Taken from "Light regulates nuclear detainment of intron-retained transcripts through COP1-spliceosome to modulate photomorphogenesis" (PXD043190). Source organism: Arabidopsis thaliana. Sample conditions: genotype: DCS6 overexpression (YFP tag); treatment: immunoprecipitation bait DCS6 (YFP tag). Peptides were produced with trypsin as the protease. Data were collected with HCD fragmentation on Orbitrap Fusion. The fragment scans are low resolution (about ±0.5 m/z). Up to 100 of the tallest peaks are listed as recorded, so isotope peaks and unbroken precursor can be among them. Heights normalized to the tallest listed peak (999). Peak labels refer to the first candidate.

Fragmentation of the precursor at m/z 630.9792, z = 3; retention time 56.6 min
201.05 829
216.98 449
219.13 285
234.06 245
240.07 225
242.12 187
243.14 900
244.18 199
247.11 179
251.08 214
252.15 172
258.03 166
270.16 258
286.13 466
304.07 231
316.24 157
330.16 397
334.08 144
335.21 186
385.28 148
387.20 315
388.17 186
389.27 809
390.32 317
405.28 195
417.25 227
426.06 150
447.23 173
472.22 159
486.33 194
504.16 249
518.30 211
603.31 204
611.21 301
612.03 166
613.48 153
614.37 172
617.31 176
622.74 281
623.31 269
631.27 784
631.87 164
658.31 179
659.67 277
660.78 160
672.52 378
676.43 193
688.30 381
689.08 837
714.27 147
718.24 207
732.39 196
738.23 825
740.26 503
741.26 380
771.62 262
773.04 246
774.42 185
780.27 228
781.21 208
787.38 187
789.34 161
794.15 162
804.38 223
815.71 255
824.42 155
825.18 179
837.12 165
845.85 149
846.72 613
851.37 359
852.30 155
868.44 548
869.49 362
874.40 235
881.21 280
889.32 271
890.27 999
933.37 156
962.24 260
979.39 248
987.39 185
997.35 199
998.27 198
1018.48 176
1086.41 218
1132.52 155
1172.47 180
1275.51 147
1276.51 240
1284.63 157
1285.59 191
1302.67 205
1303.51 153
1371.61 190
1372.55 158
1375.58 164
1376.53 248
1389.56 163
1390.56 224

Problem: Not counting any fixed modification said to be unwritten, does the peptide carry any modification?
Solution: No modifications to list.

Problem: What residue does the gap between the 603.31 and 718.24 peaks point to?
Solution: The residue matching the gap of 114.93 is aspartate (D), residue mass 115.03.

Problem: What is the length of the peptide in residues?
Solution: Residue count: 16.

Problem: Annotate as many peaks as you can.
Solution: y3 389.27, y5 603.31, y6 718.24, y8 1018.48, y9 1132.52, y10++ 659.67, y11 1375.58, y11++ 688.30, y12++ 738.23, y14++ 845.85, y15++ 889.32, b2 201.05, b4 417.25, b12 1389.56, b3-H2O 270.16

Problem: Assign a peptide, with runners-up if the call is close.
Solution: LSSEVGWNHYDTIKEL
Conf.: 99%

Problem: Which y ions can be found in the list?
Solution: y3, y5, y6, y8, y9, y10, y11, y12, y14 and y15.